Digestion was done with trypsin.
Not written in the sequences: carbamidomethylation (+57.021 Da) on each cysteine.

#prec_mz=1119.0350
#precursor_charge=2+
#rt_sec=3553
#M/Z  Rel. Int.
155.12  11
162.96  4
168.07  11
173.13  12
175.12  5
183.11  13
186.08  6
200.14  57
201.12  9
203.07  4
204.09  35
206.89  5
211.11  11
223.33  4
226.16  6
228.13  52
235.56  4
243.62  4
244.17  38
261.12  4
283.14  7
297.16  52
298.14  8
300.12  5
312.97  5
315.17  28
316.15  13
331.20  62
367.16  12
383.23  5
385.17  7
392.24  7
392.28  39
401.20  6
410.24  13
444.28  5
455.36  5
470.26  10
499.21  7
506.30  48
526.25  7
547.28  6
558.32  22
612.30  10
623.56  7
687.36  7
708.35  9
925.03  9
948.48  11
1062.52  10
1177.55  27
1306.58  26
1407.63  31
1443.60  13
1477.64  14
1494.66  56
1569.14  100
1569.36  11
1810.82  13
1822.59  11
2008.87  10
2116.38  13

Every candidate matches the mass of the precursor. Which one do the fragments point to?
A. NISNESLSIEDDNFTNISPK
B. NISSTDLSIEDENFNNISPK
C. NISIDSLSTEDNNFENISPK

C, NISIDSLSTEDNNFENISPK. Number of matched b and y ions: 6 for A, 9 for B and 13 for C.

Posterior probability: 99%
Matched peaks: 244.17 y2+ +PK; 331.20 y3+ +S; 444.28 y4+ +I; 558.32 y5+ +N; 687.36 y6+ +E; 948.48 y8+ +NF; 1062.52 y9+ +N; 1177.55 y10+ +D; 1306.58 y11+ +E; 1407.63 y12+ +T; 1494.66 y13+ +S; 228.13 b2+ +NI; 315.17 b3+ +S; 226.16 y2-H2O+; 1477.64 y13-NH3+; 211.11 b2-NH3+; 297.16 b3-H2O+; 298.14 b3-NH3+; 410.24 b4-H2O+; 526.25 b5-NH3+; 612.30 b6-H2O+; 200.14 a2+; 173.13 internal-IS-CO; 183.11 internal-IS-H2O; 201.12 internal-IS; 203.07 internal-DS; 316.15 internal-SID